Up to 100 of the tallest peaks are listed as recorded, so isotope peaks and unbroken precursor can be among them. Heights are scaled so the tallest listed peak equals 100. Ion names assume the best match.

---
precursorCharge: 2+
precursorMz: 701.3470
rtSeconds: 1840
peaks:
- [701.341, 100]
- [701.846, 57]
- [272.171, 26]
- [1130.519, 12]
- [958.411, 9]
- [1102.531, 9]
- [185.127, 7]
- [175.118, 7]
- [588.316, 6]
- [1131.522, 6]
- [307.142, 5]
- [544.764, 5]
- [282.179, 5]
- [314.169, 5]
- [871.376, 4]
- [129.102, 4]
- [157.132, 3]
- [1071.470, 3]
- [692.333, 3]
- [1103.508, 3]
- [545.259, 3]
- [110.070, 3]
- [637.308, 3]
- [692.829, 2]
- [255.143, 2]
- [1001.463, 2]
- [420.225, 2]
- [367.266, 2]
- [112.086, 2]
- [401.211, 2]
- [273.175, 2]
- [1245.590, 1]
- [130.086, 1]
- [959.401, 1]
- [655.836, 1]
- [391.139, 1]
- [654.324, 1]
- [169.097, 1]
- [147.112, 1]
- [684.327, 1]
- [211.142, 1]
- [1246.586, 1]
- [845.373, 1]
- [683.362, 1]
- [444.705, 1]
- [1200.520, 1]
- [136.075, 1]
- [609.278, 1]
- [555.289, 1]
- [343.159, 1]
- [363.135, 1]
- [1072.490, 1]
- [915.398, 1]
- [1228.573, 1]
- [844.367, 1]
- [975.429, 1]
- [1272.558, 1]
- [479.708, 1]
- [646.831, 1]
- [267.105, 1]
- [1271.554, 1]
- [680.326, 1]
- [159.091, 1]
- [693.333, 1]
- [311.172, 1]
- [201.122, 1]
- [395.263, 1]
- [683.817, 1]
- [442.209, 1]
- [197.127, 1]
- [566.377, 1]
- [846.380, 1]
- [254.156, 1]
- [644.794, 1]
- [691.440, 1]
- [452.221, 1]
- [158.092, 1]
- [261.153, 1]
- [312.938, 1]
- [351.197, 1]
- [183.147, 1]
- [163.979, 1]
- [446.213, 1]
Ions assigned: 175.118 y1, 272.171 y2, 401.211 y3, 444.705 y7^2+, 975.429 y8, 544.764 y9^2+, 609.278 y10^2+, 644.794 y11^2+, 185.127 b2, 314.169 b3, 845.373 b8, 1001.463 b9, 1130.519 b10, 158.092 y1-NH3, 255.143 y2-NH3, 654.324 y5-NH3, 871.376 y7-NH3, 958.411 y8-NH3, 479.708 y8-NH3^2+, 1200.520 y10-NH3, 1271.554 y11-NH3, 157.132 a2, 692.333 precursor-H2O^2+, 701.341 precursor^2+, 201.122 int(LS), 112.086 immonium R-NH3, 273.175 y2 13C, 692.829 precursor-H2O^2+ 13C, 693.333 precursor-H2O^2+ 13C2, 701.846 precursor^2+ 13C, 846.380 b8 13C, 1131.522 b10 13C, 1272.558 y11-NH3 13C
Top hit: LAELSGC[Carbamidomethyl]NREPR, probability 99%
Mods: carbamidomethylation on C7
Theoretical neutral mass: 1400.6830 Da
Matched intensity: 78%
Protein's organism: Mytilus edulis
Observed mass: 1400.679 Da
Order not fixed by the main ion series: G6-N8

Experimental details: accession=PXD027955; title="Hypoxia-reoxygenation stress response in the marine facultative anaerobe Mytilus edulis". The sample material stems from Mytilus edulis. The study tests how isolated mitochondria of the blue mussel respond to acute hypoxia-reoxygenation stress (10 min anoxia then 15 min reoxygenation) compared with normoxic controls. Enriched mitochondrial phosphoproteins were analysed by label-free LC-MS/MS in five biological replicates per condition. Proteins were cut into peptides with trypsin. Which instrument? Q Exactive.